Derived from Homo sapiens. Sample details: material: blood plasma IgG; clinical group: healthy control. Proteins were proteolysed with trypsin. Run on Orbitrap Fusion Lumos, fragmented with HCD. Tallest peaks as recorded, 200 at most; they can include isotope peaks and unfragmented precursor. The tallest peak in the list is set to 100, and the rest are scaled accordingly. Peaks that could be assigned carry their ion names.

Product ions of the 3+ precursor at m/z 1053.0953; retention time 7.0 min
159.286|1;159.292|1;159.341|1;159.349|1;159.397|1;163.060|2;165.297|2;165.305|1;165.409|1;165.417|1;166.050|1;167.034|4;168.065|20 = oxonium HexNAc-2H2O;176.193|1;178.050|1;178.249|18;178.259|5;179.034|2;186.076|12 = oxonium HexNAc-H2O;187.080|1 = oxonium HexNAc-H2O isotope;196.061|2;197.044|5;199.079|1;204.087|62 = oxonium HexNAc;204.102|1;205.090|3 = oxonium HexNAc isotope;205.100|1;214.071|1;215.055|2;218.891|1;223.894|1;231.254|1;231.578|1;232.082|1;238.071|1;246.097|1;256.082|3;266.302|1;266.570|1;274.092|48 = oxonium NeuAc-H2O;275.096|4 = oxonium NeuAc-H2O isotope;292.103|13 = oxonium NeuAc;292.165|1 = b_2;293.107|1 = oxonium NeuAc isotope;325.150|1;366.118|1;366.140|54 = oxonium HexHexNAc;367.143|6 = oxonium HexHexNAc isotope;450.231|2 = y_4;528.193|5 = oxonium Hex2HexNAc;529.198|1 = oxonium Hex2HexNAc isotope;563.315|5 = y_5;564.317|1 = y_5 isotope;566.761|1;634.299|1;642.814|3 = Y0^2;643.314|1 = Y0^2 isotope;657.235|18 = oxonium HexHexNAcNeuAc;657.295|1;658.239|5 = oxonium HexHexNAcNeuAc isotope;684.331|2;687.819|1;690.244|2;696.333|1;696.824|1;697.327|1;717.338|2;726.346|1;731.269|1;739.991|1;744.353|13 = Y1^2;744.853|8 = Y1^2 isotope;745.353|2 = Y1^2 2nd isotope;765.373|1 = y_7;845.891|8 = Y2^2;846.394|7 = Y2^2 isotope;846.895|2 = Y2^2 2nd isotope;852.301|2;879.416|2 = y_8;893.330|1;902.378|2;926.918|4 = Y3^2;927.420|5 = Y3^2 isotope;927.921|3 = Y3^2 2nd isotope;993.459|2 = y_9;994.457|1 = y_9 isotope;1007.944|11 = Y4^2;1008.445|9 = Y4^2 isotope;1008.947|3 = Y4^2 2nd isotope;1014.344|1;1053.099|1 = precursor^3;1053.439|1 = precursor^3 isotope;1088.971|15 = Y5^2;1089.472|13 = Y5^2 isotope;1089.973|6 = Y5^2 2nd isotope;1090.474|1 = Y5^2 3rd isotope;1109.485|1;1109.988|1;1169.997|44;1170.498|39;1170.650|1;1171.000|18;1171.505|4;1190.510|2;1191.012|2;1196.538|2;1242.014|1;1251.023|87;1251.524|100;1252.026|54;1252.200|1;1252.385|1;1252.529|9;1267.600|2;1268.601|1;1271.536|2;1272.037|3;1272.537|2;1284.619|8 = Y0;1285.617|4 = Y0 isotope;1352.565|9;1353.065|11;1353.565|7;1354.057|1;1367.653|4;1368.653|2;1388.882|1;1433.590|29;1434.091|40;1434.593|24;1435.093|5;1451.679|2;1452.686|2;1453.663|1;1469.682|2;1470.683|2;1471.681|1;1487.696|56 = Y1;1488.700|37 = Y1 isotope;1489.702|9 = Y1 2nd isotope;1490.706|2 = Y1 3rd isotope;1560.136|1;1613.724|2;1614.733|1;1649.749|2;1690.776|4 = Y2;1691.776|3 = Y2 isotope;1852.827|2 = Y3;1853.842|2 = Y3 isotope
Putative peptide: YKN[Glycan:HexNAc3Hex6NeuAc1]NSDISSTR
Certainty: good, 90%
Modified residues: an N-glycan of composition HexNAc3Hex6NeuAc1 on N3; Calculated mass: 3156.2611 Da; Error: +0.9 ppm; Share of listed intensity explained: 45%; Backbone bonds with an ion: 5 of 10; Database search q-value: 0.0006; Protein match: Immunoglobulin heavy constant mu (IGHM, P01871); Protein positions: 44-54; Neutral mass: 3156.264 Da